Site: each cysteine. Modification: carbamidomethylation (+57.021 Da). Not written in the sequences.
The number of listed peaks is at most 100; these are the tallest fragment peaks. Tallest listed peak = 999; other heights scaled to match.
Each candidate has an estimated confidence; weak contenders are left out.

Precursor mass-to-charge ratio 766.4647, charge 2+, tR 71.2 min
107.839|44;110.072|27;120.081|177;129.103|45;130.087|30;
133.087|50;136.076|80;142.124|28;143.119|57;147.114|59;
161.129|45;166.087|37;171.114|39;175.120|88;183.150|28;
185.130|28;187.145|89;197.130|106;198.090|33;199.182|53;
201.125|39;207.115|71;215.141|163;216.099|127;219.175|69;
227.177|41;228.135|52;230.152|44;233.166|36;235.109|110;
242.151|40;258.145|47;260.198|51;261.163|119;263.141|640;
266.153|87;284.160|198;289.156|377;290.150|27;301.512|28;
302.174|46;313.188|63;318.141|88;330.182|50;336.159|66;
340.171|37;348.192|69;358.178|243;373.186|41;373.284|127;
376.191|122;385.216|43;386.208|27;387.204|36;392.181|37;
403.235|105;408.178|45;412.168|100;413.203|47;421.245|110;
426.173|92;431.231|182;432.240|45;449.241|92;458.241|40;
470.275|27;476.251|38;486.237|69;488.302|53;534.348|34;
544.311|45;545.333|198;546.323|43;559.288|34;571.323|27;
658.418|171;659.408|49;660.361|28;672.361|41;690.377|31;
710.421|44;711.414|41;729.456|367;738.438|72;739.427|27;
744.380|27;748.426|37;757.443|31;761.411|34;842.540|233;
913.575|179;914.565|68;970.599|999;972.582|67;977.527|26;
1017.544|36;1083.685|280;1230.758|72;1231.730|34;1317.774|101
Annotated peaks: none
Best candidate: none found
Precursor neutral mass: 1530.915 Da

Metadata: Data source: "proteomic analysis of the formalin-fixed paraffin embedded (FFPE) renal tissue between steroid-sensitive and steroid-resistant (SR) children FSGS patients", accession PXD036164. The analysed material came from Homo sapiens. The sample: material: kidney biopsy, formalin-fixed paraffin-embedded; clinical group: focal segmental glomerulosclerosis (children). Protease for the digest: trypsin. Spectra were acquired by HCD fragmentation; the instrument was Q Exactive HF.